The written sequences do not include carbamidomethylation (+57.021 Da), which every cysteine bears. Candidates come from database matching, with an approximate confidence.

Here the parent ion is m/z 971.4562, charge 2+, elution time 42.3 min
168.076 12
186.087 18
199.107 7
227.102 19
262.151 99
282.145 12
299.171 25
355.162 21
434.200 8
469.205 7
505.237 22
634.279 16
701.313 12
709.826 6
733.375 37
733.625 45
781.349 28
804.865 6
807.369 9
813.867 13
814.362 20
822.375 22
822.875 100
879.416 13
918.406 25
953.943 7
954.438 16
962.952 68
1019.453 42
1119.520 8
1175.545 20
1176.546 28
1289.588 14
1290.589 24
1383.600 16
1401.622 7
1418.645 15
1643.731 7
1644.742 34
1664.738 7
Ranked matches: {"QGLPEQNGVTHFEAGDSR": "almost certain"}
PTMs: none; Neutral mass: 1940.898 Da
Ions assigned: 262.151 (y2) | 434.200 (y4) | 505.237 (y5) | 634.279 (y6) | 781.349 (y7) | 918.406 (y8) | 1019.453 (y9) | 1175.545 (y11) | 1289.588 (y12) | 1643.731 (y15) | 822.375 (y15++) | 186.087 (b2) | 299.171 (b3) | 813.867 (y15-NH3++) | 168.076 (b2-H2O) | 282.145 (b3-NH3) | 807.369 (b8-NH3) | 962.952 (prec-NH3++) | 199.107 (PE-CO internal) | 227.102 (PE internal) | 355.162 (PEQ internal) | 469.205 (PEQN internal) | 814.362 (y15-NH3++ 13C) | 1176.546 (y11 13C)

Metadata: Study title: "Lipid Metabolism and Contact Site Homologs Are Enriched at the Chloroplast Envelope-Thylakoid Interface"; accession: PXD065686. The sample under study is from Lathyrus oleraceus. Sample conditions: material: chloroplast membrane fraction; extract: sucrose gradient membrane fraction, in-gel tryptic digest. Digestion: trypsin. Note that the instrument was Orbitrap Eclipse.